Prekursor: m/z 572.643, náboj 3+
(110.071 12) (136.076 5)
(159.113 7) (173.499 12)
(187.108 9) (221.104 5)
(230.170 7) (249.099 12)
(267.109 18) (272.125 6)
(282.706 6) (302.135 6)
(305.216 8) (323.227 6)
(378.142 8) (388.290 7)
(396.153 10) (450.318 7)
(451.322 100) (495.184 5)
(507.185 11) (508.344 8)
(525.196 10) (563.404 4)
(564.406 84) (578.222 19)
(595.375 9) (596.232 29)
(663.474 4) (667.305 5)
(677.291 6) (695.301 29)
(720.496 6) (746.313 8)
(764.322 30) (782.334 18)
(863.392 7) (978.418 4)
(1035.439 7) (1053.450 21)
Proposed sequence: EHEEAVSVDGVLK(+304.21)
Estimated confidence: almost certain, 99%
Competing matches: none
Elemental formula: C68[13C]7H123N17[15N]2O26
Calculated monoisotopic mass: 1714.9062 Da
Explained intensity: 86%
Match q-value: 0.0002
Source protein: S-methyl-5'-thioadenosine phosphorylase (Mtap, Q9CQ65)
Residues: 226-238
Observed mass: 1714.907 Da
Order not fixed by the main ion series: E1-H2, V8-D9
Ion assignments:
mz,ion
110.071,imm. H
159.113,VS-CO internal
187.108,VS internal
249.099,b2-H2O
267.109,b2
272.125,VDG internal
282.706,y2^2
302.135,SVD internal
305.216,intact tag
378.142,b3-H2O
396.153,b3
451.322,y1
507.185,b4-H2O
525.196,b4
564.406,y2
578.222,b5-H2O
596.232,b5
663.474,y3
667.305,a6
677.291,b6-H2O
695.301,b6
720.496,y4
764.322,b7-H2O
782.334,b7
863.392,b8-H2O
978.418,b9-H2O
1035.439,b10-H2O
1053.450,b10

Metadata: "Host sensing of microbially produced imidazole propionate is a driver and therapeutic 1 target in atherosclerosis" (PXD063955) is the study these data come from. Sample species: Mus musculus. Cells lysed in 2% SDS/TCEP buffer with protease and phosphatase inhibitors, boiled, clarified; protein digested and analysed by LC-MS/MS on an Orbitrap Fusion, likely isobaric-labelled multiplexes with peptide fractions. Digestion of the proteins employed trypsin. MS instrument: Orbitrap Fusion | fragmentation: HCD.